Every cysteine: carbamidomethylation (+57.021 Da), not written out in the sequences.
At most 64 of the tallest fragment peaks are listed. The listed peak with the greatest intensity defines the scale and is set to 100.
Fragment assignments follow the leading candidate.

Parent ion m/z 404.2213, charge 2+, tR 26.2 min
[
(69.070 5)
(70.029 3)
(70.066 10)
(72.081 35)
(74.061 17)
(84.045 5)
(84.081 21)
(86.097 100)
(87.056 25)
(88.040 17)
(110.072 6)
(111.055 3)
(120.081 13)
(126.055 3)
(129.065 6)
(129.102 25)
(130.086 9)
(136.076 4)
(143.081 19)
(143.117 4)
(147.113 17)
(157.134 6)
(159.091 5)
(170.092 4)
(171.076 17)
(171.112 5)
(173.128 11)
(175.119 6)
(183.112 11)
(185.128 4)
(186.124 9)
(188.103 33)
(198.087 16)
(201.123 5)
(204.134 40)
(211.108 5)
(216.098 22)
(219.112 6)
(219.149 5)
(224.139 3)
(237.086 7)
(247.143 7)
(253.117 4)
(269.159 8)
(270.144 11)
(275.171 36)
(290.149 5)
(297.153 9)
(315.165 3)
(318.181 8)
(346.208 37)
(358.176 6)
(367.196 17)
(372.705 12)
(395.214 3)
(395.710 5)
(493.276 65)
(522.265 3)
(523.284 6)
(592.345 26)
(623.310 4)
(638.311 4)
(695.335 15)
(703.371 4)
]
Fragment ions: 493.276 [y5]; 204.134 [y2]; 346.208 [y4]; 275.171 [y3]; 72.081 [V immonium]; 188.103 [a2]; 592.345 [y6]; 129.102 [y1-H2O]; 87.056 [a1]; 216.098 [b2]; 84.081 [K-NH3 immonium]; 143.081 [int AA]; 74.061 [T immonium]; 147.113 [y1]; 198.087 [b2-H2O]; 120.081 [F immonium]; 173.128 [int TV-CO]; 183.112 [int TV-H2O]; 130.086 [y1-NH3]; 297.153 [b3-H2O]; 186.124 [y2-H2O]; 318.181 [int VFA]; 247.143 [y5 2+]; 129.065 [int AG]; 219.112 [int FA]; 290.149 [int FAA]; 201.123 [int TV]; 395.710 [precursor-NH3 2+]; 395.214 [precursor-H2O 2+]; 315.165 [b3]
Best match: NTVFAAGK 99%
Chemical formula: C36H58N10O11; Theoretical neutral mass: 806.4287 Da; Share of listed intensity explained: 63%; Backbone bonds with an ion: 6 of 7; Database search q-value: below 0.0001; From protein: Glutamine synthetase (RAM_06235, A0A9R0NSC7); Measured neutral mass: 806.428 Da; Residues the ladder does not order: N1-T2

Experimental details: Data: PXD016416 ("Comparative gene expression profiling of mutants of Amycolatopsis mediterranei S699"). Biological source: Amycolatopsis mediterranei S699. Conditions of this sample: material: cells. Proteins were digested with trypsin. Spectra were acquired on Q Exactive.